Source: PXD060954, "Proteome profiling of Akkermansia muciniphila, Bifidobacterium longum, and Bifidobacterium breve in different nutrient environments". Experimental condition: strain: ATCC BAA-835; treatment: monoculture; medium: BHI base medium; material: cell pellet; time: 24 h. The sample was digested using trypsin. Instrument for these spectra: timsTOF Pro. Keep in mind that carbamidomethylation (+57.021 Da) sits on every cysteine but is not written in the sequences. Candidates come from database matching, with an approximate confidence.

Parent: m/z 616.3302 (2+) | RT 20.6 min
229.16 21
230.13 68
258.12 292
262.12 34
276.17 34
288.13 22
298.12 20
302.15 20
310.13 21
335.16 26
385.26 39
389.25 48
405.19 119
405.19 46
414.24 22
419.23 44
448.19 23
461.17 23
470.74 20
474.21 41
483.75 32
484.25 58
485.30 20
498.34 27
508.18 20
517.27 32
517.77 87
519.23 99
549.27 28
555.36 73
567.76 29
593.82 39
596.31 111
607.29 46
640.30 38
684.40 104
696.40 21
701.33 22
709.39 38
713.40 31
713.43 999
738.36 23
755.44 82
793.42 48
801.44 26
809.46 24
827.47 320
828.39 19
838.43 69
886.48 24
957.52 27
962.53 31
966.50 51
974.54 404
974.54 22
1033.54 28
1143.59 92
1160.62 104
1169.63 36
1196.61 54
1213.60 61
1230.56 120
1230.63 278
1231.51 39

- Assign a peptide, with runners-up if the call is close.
  AWFNPNLITR
Assignment confidence: 0.99

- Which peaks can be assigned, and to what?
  {"a2": 230.13, "b2": 258.12, "internal-FN": 262.12, "y2": 276.17, "y3": 389.25, "b3": 405.19, "y7²⁺": 414.24, "internal-WFN": 448.19, "y4-NH3": 485.30, "b4": 519.23, "y6-NH3": 696.40, "y6": 713.43, "y7-H2O": 809.46, "y7": 827.47, "y8-NH3": 957.52, "y8": 974.54, "y9-NH3": 1143.59, "y9": 1160.62}

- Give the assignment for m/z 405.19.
  That peak, m/z 405.19, is b3: the first 3 residues (AWF), charge 1+.

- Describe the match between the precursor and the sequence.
  theoretical_mz=616.3327; error=-4.1 ppm.